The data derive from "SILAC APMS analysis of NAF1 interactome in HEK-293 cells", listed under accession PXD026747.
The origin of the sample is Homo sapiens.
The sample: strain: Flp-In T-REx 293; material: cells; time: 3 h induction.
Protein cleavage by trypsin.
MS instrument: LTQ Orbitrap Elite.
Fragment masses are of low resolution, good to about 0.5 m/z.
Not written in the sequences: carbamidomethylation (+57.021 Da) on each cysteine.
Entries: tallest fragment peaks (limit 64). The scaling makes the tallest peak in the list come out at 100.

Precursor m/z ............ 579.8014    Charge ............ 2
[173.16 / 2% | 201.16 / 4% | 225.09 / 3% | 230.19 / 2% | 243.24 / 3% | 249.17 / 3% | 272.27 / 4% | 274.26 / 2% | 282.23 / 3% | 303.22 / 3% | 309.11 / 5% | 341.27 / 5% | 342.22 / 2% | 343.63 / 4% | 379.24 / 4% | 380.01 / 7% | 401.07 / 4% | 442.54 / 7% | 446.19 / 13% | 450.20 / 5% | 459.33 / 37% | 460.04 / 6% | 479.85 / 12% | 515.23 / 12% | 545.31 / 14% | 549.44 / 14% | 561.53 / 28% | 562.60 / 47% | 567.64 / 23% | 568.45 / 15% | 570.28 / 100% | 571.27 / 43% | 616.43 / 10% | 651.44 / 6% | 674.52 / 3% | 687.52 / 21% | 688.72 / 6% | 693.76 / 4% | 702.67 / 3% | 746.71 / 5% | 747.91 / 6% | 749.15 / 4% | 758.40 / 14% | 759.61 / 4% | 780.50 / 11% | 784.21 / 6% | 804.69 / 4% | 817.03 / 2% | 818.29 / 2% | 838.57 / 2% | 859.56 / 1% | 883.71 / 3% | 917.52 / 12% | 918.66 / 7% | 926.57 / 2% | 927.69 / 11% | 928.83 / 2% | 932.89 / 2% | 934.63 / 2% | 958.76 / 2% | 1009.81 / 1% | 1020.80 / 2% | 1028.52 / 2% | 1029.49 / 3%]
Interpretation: AEAEAAAVHGAR(+6.02) (confidence 99%)
Modifications: a heavy SILAC label on R12
Precursor mass error: -0.2 ppm
Explained intensity: 19%
Bonds covered: 8 of 11
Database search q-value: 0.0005
Labelled peaks:
m/z 309.11: y3 +GAR(+6.02)
m/z 446.19: y4 +H
m/z 545.31: y5 +V
m/z 616.43: y6 +A
m/z 687.52: y7 +A
m/z 758.40: y8 +A
m/z 479.85: y10++ +AE
m/z 201.16: b2 +AE
m/z 272.27: b3 +A
m/z 401.07: b4 +E
m/z 515.23: a6